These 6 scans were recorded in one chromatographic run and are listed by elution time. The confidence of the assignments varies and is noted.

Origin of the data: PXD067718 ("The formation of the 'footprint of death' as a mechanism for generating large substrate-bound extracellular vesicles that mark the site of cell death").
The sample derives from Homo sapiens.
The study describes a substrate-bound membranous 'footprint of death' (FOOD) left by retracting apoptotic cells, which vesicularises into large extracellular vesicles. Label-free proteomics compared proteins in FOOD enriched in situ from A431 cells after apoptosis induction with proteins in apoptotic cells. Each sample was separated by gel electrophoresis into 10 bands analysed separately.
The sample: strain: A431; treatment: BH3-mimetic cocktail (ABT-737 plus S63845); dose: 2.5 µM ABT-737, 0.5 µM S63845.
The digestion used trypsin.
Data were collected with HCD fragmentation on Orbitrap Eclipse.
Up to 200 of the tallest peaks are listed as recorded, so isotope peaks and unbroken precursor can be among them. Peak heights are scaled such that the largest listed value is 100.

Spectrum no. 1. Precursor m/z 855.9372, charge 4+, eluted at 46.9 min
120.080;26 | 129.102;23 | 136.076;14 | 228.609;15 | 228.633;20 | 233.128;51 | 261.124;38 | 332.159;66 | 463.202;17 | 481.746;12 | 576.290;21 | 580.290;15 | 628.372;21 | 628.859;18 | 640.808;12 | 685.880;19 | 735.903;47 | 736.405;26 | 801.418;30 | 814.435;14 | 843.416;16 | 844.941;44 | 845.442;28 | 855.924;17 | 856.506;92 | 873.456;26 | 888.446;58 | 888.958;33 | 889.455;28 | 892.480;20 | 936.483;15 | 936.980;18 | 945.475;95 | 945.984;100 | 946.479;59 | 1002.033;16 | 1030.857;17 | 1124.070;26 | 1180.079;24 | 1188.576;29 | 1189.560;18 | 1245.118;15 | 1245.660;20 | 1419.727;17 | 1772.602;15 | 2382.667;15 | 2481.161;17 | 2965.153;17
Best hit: [Acetyl]-AFAMIIDKLEEDINSSMTNSTAASRPPVTLR
Probability: 40%
Alternative assignments: none found
Annotation:
m/z 120.08: Imm-F
m/z 233.13: a2+
m/z 261.12: b2+
m/z 332.16: b3+
m/z 463.20: b4+
m/z 576.29: b5+
m/z 735.90: y14++
m/z 736.41: y14++ 13C
m/z 801.42: y15++
m/z 844.94: y16++
m/z 845.44: y16++ 13C
m/z 888.45: y17++
m/z 936.48: y18-H2O++
m/z 936.98: y18-H2O++ 13C
m/z 945.48: y18++
m/z 945.98: y18++ 13C
m/z 946.48: y18++ 13C2
m/z 1002.03: y19++
m/z 1124.07: y21++
m/z 1180.08: y22-NH3++
m/z 1188.58: y22++
m/z 1245.12: y23++

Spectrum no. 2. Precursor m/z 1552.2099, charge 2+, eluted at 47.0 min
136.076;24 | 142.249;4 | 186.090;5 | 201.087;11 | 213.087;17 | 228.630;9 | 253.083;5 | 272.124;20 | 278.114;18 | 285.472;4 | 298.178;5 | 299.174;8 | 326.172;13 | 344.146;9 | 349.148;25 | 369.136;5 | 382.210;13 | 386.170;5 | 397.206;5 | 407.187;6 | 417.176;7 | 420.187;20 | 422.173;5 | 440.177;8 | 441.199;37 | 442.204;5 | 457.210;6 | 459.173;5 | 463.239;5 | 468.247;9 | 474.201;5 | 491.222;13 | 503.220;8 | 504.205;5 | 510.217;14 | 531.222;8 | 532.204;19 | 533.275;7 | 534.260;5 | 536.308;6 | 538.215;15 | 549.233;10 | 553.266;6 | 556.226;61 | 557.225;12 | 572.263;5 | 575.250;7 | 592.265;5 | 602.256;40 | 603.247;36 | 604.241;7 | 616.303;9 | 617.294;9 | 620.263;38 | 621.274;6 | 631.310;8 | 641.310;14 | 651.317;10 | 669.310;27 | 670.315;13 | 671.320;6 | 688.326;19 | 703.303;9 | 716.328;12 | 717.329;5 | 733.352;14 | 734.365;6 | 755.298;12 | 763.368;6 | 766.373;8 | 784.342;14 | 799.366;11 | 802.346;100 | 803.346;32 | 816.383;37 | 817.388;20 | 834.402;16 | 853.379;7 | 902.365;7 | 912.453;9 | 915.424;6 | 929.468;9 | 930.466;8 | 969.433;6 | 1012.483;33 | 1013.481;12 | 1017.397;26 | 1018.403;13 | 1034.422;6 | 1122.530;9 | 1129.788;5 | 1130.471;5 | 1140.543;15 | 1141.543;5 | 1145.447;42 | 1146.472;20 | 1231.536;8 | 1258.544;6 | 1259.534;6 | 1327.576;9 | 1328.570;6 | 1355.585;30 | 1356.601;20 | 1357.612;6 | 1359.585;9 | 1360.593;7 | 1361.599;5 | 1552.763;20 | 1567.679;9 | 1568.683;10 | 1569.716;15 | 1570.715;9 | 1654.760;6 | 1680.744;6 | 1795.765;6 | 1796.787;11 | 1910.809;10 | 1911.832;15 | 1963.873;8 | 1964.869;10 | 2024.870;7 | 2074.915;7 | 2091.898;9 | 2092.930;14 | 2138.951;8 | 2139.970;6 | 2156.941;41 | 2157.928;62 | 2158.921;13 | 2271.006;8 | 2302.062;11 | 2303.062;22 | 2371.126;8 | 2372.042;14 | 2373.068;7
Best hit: EAAYNAITLPEEFHDFDQPLPDLDDID
Probability: 90%
Alternative assignments: none found
PTMs: none
Stretches of unproven order: E1-A2, Y4-N5, P10-D17, P21-D27
Annotation:
m/z 136.08: Imm-Y
m/z 201.09: b2+
m/z 272.12: b3+
m/z 299.17: internal-NAI
m/z 326.17: internal-LPD
m/z 344.15: y3-H2O+
m/z 349.15: internal-AYN
m/z 417.18: b4-H2O+
m/z 420.19: internal-AAYN
m/z 441.20: internal-PDLD
m/z 442.20: internal-PDLD 13C
m/z 459.17: y4-H2O+
m/z 531.22: b5-H2O+
m/z 532.20: b5-NH3+
m/z 536.31: internal-PLPDL
m/z 549.23: b5+
m/z 556.23: internal-PDLDD
m/z 557.23: internal-PDLDD 13C
m/z 572.26: y5-H2O+
m/z 602.26: b6-H2O+
m/z 603.25: b6-NH3+
m/z 620.26: b6+
m/z 669.31: internal-PDLDDI
m/z 670.32: internal-PDLDDI 13C
m/z 671.32: internal-PDLDDI 13C2
m/z 716.33: b7-NH3+
m/z 717.33: b7-NH3+ 13C
m/z 733.35: b7+
m/z 755.30: internal-PEEFHD
m/z 784.34: y7-H2O+
m/z 802.35: y7+
m/z 803.35: y7+ 13C
m/z 816.38: b8-H2O+
m/z 817.39: b8-H2O+ 13C
m/z 834.40: b8+
m/z 915.42: y8+
m/z 929.47: b9-H2O+
m/z 930.47: b9-H2O+ 13C
m/z 1012.48: y9+
m/z 1013.48: y9+ 13C
m/z 1122.53: y10-H2O+
m/z 1140.54: y10+
m/z 1141.54: y10+ 13C
m/z 1569.72: b14-NH3+
m/z 1570.72: b14-NH3+ 13C
m/z 1963.87: b17+
m/z 1964.87: b17+ 13C
m/z 2074.92: b18-NH3+
m/z 2156.94: y18+
m/z 2157.93: y18+ 13C
m/z 2158.92: y18+ 13C2
m/z 2302.06: b20+
m/z 2303.06: b20+ 13C

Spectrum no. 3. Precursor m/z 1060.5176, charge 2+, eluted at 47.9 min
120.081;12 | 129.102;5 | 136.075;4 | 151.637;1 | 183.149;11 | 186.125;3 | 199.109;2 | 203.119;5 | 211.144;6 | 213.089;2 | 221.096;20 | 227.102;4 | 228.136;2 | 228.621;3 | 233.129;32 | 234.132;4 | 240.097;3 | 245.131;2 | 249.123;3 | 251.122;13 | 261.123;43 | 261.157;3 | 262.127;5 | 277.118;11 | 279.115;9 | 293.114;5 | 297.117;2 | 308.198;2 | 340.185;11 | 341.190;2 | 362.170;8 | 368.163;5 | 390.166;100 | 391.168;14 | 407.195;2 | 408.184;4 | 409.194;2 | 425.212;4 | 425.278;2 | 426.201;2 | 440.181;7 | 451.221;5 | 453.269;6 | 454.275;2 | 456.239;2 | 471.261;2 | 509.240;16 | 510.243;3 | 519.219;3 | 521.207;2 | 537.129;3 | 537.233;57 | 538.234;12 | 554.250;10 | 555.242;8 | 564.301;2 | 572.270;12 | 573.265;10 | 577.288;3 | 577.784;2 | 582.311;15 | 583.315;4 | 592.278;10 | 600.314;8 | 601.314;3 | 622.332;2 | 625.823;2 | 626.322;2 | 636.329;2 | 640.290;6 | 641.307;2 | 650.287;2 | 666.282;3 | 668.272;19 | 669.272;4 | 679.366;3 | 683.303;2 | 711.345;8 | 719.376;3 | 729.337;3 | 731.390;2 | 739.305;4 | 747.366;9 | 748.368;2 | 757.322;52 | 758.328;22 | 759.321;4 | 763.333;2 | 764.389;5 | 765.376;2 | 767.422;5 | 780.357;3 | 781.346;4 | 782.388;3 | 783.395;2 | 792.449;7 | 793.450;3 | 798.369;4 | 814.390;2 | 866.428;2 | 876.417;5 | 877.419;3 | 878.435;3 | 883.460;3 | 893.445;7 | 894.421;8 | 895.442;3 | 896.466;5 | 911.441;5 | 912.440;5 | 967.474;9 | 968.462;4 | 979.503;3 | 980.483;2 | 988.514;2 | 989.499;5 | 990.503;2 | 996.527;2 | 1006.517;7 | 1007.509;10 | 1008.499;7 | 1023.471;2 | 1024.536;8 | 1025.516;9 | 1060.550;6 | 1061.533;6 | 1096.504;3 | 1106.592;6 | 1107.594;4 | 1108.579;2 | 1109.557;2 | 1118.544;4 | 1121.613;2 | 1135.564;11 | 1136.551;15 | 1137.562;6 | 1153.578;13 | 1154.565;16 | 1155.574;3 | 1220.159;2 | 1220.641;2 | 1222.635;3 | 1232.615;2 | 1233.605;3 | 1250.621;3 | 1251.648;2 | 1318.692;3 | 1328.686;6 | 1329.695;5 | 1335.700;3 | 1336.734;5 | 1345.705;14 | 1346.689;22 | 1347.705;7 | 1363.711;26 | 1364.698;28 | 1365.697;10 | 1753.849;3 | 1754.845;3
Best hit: [Acetyl]-TNGKEPELLEPIPYEFMA
Probability: 75%
Alternative assignments: none found
Annotation:
m/z 120.08: Imm-F
m/z 136.08: Imm-Y
m/z 221.10: y2+
m/z 240.10: b2-H2O+
m/z 297.12: b3-H2O+
m/z 308.20: internal-PIP
m/z 340.19: internal-PEL
m/z 341.19: internal-PEL 13C
m/z 368.16: y3+
m/z 390.17: internal-PYE
m/z 391.17: internal-PYE 13C
m/z 425.21: b4-H2O+
m/z 426.20: b4-NH3+
m/z 440.18: internal-YEF
m/z 453.27: internal-PELL
m/z 454.28: internal-PELL 13C
m/z 471.26: internal-PIPY
m/z 537.23: internal-PYEF
m/z 538.23: internal-PYEF 13C
m/z 554.25: b5-H2O+
m/z 555.24: b5-NH3+
m/z 572.27: b5+
m/z 577.29: b10++
m/z 582.31: internal-PELLE
m/z 583.32: internal-PELLE 13C
m/z 625.82: b11++
m/z 626.32: b11++ 13C
m/z 668.27: internal-PYEFM
m/z 669.27: internal-PYEFM 13C
m/z 679.37: internal-PELLEP
m/z 739.31: y6-H2O+
m/z 747.37: internal-PIPYEF
m/z 748.37: internal-PIPYEF 13C
m/z 757.32: y6+
m/z 758.33: y6+ 13C
m/z 780.36: b7-H2O+
m/z 781.35: b7-NH3+
m/z 798.37: b7+
m/z 893.45: b8-H2O+
m/z 894.42: b8-NH3+
m/z 911.44: b8+
m/z 912.44: b8+ 13C
m/z 967.47: y8+
m/z 980.48: y17-NH3++
m/z 1006.52: b9-H2O+
m/z 1007.51: b9-NH3+
m/z 1024.54: b9+
m/z 1096.50: y9+
m/z 1135.56: b10-H2O+
m/z 1136.55: b10-NH3+
m/z 1137.56: b10-NH3+ 13C
m/z 1153.58: b10+
m/z 1222.64: a11+
m/z 1232.62: b11-H2O+
m/z 1233.61: b11-NH3+
m/z 1250.62: b11+
m/z 1345.71: b12-H2O+
m/z 1346.69: b12-NH3+
m/z 1363.71: b12+

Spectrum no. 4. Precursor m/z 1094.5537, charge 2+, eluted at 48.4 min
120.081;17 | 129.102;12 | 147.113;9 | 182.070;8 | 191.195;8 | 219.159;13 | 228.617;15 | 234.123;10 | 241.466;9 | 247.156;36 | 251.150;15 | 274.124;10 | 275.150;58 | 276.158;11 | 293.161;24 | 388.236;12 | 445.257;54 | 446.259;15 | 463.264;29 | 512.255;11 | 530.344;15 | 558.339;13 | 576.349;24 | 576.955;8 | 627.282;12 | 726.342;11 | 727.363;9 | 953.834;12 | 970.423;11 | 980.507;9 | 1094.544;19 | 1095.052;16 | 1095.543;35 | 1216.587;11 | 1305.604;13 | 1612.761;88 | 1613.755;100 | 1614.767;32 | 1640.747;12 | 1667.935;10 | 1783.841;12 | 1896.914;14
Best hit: no peptide assigned

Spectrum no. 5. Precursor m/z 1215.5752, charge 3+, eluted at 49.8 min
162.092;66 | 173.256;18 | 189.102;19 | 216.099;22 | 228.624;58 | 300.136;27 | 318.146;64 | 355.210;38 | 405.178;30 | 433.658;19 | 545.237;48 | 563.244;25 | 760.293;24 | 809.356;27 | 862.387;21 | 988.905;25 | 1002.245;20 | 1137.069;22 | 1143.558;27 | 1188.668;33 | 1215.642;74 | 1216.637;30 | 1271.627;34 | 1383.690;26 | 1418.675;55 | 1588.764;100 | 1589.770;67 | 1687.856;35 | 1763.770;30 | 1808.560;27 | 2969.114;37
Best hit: [Acetyl]-FQSSAVM[Oxidation]ALQEAC[Carbamidomethyl]EAYLVGLFEDTNLC[Carbamidomethyl]AIHAK
Probability: 40%
Alternative assignments: none found
Annotation:
m/z 162.09: a1+
m/z 216.10: internal-QS
m/z 300.14: b2-H2O+
m/z 318.15: b2+
m/z 355.21: y3+
m/z 405.18: b3+
m/z 545.24: b5-H2O+
m/z 563.24: b5+
m/z 809.36: b7+
m/z 862.39: b8-H2O+
m/z 1271.63: y11+
m/z 1418.68: y12+
m/z 1588.76: y14+
m/z 1589.77: y14+ 13C
m/z 1687.86: y15+

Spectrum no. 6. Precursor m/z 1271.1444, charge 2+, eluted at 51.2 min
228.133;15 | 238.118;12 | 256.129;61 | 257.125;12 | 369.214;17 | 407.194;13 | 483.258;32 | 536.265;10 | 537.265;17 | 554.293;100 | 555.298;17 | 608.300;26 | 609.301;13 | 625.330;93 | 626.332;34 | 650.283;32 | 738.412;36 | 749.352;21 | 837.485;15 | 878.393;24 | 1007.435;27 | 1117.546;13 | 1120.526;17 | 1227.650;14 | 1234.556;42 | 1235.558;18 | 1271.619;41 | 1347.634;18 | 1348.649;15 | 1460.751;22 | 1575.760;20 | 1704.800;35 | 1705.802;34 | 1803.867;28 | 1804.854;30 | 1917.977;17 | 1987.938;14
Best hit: [Acetyl]-VNINAALVEDIINLEEVNEEMK
Probability: 90%
Alternative assignments: none found
PTMs: acetylation on the N-terminus
Stretches of unproven order: V1-N2, N18-E19, E20-K22
Annotation:
m/z 228.13: a2+
m/z 238.12: b2-H2O+
m/z 256.13: b2+
m/z 257.13: internal-NAA
m/z 369.21: b3+
m/z 407.19: y3+
m/z 483.26: b4+
m/z 537.27: b5-NH3+
m/z 554.29: b5+
m/z 555.30: b5+ 13C
m/z 608.30: b6-NH3+
m/z 609.30: b6-NH3+ 13C
m/z 625.33: b6+
m/z 626.33: b6+ 13C
m/z 650.28: y5+
m/z 738.41: b7+
m/z 749.35: y6+
m/z 837.49: b8+
m/z 878.39: y7+
m/z 1007.44: y8+
m/z 1120.53: y9+
m/z 1234.56: y10+
m/z 1235.56: y10+ 13C
m/z 1347.63: y11+
m/z 1348.65: y11+ 13C
m/z 1460.75: y12+
m/z 1575.76: y13+
m/z 1704.80: y14+
m/z 1705.80: y14+ 13C
m/z 1803.87: y15+